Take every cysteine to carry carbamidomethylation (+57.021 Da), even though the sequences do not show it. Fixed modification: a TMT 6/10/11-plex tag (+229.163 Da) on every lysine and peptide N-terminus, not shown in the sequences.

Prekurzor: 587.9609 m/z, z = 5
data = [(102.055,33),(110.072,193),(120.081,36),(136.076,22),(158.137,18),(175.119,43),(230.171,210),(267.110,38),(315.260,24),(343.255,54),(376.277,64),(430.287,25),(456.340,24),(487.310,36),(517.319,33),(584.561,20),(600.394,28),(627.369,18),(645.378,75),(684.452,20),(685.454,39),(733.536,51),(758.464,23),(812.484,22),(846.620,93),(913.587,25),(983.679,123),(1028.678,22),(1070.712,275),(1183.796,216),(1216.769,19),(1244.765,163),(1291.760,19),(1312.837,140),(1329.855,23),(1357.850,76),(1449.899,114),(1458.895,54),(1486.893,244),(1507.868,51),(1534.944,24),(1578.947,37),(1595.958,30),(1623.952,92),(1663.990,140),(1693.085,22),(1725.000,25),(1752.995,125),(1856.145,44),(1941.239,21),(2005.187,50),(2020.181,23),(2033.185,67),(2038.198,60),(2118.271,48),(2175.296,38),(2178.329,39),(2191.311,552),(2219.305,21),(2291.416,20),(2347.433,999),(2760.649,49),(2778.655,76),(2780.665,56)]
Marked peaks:
m/z 376.277: y1 +K
m/z 733.536: y2 +K
m/z 846.620: y3 +L
m/z 983.679: y4 +H
m/z 1070.712: y5 +S
m/z 1183.796: y6 +I
m/z 1312.837: y7 +E
m/z 1449.899: y8 +H
m/z 1578.947: y9 +E
m/z 2178.329: y12 +EKL
m/z 2291.416: y13 +I
m/z 343.255: b1 +L
m/z 430.287: b2 +S
m/z 517.319: b3 +S
m/z 645.378: b4 +Q
m/z 758.464: b5 +I
m/z 1244.765: b7 +EK
m/z 1357.850: b8 +L
m/z 1486.893: b9 +E
m/z 1623.952: b10 +H
m/z 812.484: b10²⁺
m/z 1752.995: b11 +E
m/z 627.369: b4-H2O
m/z 315.260: a1
m/z 1216.769: a7
m/z 1329.855: a8
m/z 1458.895: a9
m/z 1595.958: a10
m/z 1725.000: a11
m/z 584.561: prec-NH3⁵⁺
m/z 267.110: int(EH)
m/z 487.310: int(EK)
m/z 600.394: int(IEK)
m/z 102.055: imm. E
m/z 110.072: imm. H
m/z 230.171: intact tag
Match: LSSQIEKLEHEISHLKK, probability 0.99
Modified residues: only the fixed ones
Monoisotopic mass: 2934.7678 Da
Precursor mass error: +0.1 ppm
Intensity explained: 52%
Cleavages seen: 15 of 16
From protein: Nucleoprotein TPR (TPR, P12270)
Residues: 837-853
Species: Homo sapiens
Neutral mass: 2934.768 Da
Residues the ladder does not order: E6-K7

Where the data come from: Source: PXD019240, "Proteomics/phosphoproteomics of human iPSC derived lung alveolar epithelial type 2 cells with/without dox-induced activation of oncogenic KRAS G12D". Biological source: Homo sapiens. Proteins were cut into peptides with trypsin. Acquisition was done on Q Exactive HF-X. Peaks come from MaxQuant's processed lists, in which most multiply charged fragments are given as 1+.